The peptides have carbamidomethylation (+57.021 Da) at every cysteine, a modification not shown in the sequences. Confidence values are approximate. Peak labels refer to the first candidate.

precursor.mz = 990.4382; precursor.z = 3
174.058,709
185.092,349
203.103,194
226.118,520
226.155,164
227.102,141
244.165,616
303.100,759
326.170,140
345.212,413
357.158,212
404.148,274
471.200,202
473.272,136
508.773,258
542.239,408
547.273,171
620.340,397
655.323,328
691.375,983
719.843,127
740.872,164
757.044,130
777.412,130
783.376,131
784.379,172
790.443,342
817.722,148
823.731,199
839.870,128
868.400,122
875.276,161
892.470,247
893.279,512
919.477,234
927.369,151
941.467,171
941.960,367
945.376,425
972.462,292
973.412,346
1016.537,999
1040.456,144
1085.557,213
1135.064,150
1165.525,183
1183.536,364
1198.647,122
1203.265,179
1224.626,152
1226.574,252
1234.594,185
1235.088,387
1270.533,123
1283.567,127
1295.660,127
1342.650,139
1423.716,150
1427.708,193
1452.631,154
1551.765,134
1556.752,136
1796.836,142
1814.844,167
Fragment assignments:
244.165	y2
345.212	y3
473.272	y4
620.340	y5
691.375	y6
790.443	y7
919.477	y8
1016.537	y9
508.773	y9^2
1183.536	y10
1283.567	y22^2
174.058	b1
303.100	b2
404.148	b3
945.376	b8
226.155	y2-H2O
1085.557	y10-H3PO4
1165.525	y10-H2O
1198.647	y11-H3PO4
1427.708	y13-H3PO4
1556.752	y14-H3PO4
1234.594	y22-H3PO4^2
927.369	b8-H2O
1040.456	b9-H2O
226.118	internal-PQ
227.102	internal-PE
326.170	internal-PEV
357.158	internal-PQM
471.200	internal-PQMN
542.239	internal-PQMNA
655.323	internal-PQMNAI
1235.088	y22-H3PO4^2+i
Top hit: [+42.0106]-METPQMNAIQEEDNLS[+79.9663]PEVAFQTPK 0.99
Explained intensity: 64% | Cleavages seen: 13 of 24 | Residues the ladder does not order: P4-A8, I9-L15, P24-K25

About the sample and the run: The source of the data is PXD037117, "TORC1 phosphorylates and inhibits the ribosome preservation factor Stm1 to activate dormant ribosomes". The study covers Saccharomyces cerevisiae and Homo sapiens. Sample conditions: extract: phosphopeptides (Fe(III)-IMAC enrichment). MS instrument: Orbitrap Fusion Lumos.